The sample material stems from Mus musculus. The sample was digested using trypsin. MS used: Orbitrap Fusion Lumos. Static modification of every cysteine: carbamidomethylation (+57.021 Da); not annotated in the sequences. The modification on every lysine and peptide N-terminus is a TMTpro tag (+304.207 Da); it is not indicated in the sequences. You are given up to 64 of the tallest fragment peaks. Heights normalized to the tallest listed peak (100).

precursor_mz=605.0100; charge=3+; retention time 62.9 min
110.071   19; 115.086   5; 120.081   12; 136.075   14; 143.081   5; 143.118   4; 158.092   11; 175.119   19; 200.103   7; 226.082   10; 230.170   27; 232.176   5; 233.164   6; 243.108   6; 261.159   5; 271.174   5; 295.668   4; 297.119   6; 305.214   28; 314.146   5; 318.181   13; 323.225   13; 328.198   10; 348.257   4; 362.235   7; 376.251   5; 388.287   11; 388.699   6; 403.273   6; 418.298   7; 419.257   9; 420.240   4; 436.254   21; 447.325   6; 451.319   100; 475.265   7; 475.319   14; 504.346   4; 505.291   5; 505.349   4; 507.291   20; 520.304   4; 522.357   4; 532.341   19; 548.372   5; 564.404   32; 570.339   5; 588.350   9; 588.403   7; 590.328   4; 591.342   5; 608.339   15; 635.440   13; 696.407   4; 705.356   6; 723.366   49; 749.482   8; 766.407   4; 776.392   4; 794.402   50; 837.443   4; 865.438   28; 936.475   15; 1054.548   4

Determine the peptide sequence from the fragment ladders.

The precursor ion at m/z 605.0100 carries charge 3+, so its neutral mass is 1812.008 Da.

Reading the y ions from the C-terminus, with water plus a proton (19.018) as the start:
y1 451.319: +432.301 = K(+304.21)
y2 564.404: +113.085 = L/I
y3 635.440: +71.036 = A
y4 749.482: +114.042 = N
Difference between MH+ and the last y ion: 1063.53 = an unresolved gap

The b ions, taken from the N-terminus, build up from a proton (1.007):
b1 436.254: +435.247 = M with the terminal +304.21
b2 507.291: +71.037 = A
b3 608.339: +101.048 = T
b4 723.366: +115.027 = maybe D
b5 794.402: +71.036 = A
b6 865.438: +71.036 = A
b7 936.475: +71.037 = A

Across the two ladders, b 936.475 to the complement of y 749.482: 128.07 = Q

So far the sequence reads MAT[gap 115.027]AAAQNALK, with masses in place of the unread parts. I and L are not distinguished.

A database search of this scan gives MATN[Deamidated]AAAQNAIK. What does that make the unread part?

The gap of 115.027 is N[Deamidated], calculated 115.027.
Peptide mass: 1812.006 Da (calculated).

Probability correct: 0.99
Assignments: internal-AA-CO = 115.086, internal-AA = 143.081, internal-AQ = 200.103, internal-QN = 243.108, whole tag = 305.214, internal-AQN = 314.146, b1 = 436.254, y1 = 451.319, b2 = 507.291, y2 = 564.404, b3-H2O = 590.328, b3 = 608.339, y3 = 635.440, b4-H2O = 705.356, b4 = 723.366, y4 = 749.482, a5 = 766.407, b5-H2O = 776.392, b5 = 794.402, a6 = 837.443, b6 = 865.438, b7 = 936.475